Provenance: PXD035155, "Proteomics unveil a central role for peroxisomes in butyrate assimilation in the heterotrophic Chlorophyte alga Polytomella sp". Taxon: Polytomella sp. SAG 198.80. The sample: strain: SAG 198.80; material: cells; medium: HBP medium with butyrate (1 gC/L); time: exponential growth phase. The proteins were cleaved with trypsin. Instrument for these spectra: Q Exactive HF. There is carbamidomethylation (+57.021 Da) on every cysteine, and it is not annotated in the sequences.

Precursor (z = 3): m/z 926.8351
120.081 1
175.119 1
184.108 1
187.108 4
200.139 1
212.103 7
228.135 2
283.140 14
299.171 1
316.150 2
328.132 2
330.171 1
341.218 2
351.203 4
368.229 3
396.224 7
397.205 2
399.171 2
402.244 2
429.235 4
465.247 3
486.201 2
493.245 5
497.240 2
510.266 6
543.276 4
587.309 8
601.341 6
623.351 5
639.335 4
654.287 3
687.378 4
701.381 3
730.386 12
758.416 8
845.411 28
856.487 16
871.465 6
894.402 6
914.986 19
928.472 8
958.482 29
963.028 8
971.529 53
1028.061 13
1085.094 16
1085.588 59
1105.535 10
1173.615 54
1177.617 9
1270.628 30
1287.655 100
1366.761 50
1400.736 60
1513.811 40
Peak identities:
| m/z | ion |
|---|---|
| 175.119 | y1 |
| 184.108 | internal-PN-CO |
| 187.108 | a2 |
| 200.139 | internal-IN-CO |
| 212.103 | internal-PN |
| 228.135 | internal-IN |
| 283.140 | internal-PNA |
| 299.171 | internal-NAI |
| 316.150 | internal-LSD |
| 341.218 | internal-INI |
| 396.224 | internal-PNAI |
| 402.244 | y3 |
| 429.235 | internal-ILSD |
| 497.240 | b5 |
| 510.266 | internal-PNAIN |
| 587.309 | y10++ |
| 601.341 | y5 |
| 623.351 | internal-PNAINI |
| 730.386 | y6 |
| 845.411 | y7 |
| 871.465 | y15++ |
| 914.986 | y16++ |
| 958.482 | y8 |
| 963.028 | y17-NH3++ |
| 971.529 | y17++ |
| 1028.061 | y18++ |
| 1085.094 | y19++ |
| 1173.615 | y10 |
| 1270.628 | y11-NH3 |
| 1287.655 | y11 |
| 1400.736 | y12 |
| 1513.811 | y13 |
Proposed sequence: DVPNAINILSDILLNSKLDEQAINR (prob. 99%)
Modifications: none
Error: -3.2 ppm
Bonds covered: 16 of 24
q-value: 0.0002
Neutral mass: 2777.483 Da